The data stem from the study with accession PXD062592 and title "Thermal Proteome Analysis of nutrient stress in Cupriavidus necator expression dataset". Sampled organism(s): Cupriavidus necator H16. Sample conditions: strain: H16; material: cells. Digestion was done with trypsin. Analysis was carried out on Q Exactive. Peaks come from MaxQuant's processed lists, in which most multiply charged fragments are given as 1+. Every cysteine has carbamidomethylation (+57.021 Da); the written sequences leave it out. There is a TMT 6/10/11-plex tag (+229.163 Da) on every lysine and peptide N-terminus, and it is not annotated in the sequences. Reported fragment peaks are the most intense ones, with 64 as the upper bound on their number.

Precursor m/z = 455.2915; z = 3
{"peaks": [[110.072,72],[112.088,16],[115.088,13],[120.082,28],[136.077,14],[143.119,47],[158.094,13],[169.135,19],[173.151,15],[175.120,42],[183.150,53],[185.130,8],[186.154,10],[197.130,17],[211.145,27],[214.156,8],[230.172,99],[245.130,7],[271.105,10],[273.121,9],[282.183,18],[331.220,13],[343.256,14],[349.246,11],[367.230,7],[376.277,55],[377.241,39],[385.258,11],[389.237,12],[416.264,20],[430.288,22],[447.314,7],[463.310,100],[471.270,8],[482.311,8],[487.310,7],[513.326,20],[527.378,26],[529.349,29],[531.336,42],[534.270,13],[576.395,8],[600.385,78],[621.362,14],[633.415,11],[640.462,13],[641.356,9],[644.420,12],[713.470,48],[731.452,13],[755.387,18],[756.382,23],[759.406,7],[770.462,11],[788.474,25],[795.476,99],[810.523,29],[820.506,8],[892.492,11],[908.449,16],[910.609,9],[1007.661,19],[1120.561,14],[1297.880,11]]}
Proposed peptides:
- TVTLSGISK, 99%
Calculated mass: 1362.8488 Da
Precursor mass error: +2.8 ppm
From protein: Arginine biosynthesis bifunctional protein ArgJ (argJ, Q0K6N4)
Taxon: Cupriavidus necator
Order not fixed by the main ion series: none
Interpreted peaks:
| m/z | ion |
|---|---|
| 230.172 | intact tag |
| 331.220 | b1+ |
| 376.277 | y1+ |
| 430.288 | b2+ |
| 463.310 | y2+ |
| 513.326 | b3-H2O+ |
| 531.336 | b3+ |
| 576.395 | y3+ |
| 633.415 | y4+ |
| 644.420 | b4+ |
| 731.452 | b5+ |
| 770.462 | b6-H2O+ |
| 788.474 | b6+ |